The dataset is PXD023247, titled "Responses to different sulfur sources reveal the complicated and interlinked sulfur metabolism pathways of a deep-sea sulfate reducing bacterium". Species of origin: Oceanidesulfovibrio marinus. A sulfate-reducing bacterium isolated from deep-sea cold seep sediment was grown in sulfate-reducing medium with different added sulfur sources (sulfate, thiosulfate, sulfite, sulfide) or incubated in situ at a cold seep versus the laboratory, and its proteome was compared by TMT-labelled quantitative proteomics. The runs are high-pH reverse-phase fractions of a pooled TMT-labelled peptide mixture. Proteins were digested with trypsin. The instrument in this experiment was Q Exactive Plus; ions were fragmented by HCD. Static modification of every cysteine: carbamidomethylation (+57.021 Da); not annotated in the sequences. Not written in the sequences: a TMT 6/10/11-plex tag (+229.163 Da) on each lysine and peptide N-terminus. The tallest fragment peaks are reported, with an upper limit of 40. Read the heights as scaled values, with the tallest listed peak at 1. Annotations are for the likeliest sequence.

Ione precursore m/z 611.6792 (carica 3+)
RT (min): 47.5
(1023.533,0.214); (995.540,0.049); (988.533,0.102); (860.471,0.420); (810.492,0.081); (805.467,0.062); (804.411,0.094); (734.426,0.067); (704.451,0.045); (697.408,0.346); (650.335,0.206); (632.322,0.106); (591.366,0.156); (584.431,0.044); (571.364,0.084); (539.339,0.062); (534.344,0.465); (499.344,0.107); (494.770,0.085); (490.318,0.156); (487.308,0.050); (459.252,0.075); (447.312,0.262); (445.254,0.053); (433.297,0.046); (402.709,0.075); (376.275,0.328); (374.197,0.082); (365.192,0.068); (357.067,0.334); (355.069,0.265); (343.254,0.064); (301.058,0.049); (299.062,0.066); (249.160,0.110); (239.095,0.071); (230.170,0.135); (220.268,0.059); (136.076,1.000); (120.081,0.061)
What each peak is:
imm F: 120.081
imm Y: 136.076
cleaved tag: 230.170
y1: 376.275
y2: 447.312
y3: 534.344
b4-H2O: 632.322
b4: 650.335
y4: 697.408
y5: 810.492
b6: 860.471
a7: 995.540
b7: 1023.533
Interpretation: EFGSPLYIYSAK 0.99
Monoisotopic mass: 1832.0126 Da; Cleavages seen: 7 of 11; Protein: Diaminopimelate decarboxylase (lysA, A0ABX6NBZ9); Protein positions: 24-35; Taxon: Oceanidesulfovibrio marinus; Residues whose order the peaks leave open: E1-S4, P5-L6